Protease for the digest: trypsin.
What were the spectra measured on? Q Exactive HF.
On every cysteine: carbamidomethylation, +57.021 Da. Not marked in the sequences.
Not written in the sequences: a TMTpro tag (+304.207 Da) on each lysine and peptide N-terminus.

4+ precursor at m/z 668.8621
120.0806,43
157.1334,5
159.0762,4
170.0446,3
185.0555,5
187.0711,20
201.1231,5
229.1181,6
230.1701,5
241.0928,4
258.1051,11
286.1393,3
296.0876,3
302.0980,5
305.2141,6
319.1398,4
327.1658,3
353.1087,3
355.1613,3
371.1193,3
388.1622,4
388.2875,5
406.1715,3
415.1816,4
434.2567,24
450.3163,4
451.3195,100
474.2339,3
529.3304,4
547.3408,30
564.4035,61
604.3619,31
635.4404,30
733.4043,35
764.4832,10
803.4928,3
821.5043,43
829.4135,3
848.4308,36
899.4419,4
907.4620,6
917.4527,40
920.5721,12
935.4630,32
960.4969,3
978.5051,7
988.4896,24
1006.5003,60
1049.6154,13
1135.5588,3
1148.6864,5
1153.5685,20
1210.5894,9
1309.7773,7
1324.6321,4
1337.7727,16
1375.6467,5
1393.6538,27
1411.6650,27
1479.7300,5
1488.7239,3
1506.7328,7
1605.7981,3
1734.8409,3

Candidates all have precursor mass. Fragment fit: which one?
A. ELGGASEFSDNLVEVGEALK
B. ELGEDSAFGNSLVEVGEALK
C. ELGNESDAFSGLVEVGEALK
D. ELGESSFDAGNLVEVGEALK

Option: B; peptide: ELGEDSAFGNSLVEVGEALK. The b and y ions that match come to 12 for A, 19 for B, 12 for C and 14 for D.

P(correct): 0.99
Matched peaks:
120.08,imm. F
159.08,int(SA)
187.07,int(GE)
201.12,int(SL)
229.12,int(VE)
286.14,int(EVG)
302.10,int(GED)
305.21,tag ion
319.14,int(FGN)
406.17,int(FGNS)
415.18,int(LGED)
434.26,b1
451.32,y1
529.33,b2-H2O
547.34,b2
564.40,y2
604.36,b3
635.44,y3
733.40,b4
764.48,y4
803.49,y5-H2O
821.50,y5
848.43,b5
907.46,a6
917.45,b6-H2O
920.57,y6
935.46,b6
978.51,a7
988.49,b7-H2O
1006.50,b7
1049.62,y7
1135.56,b8-H2O
1148.69,y8
1153.57,b8
1210.59,b9
1324.63,b10
1393.65,b11-H2O
1411.67,b11
1506.73,b12-H2O
1605.80,b13-H2O
1734.84,b14-H2O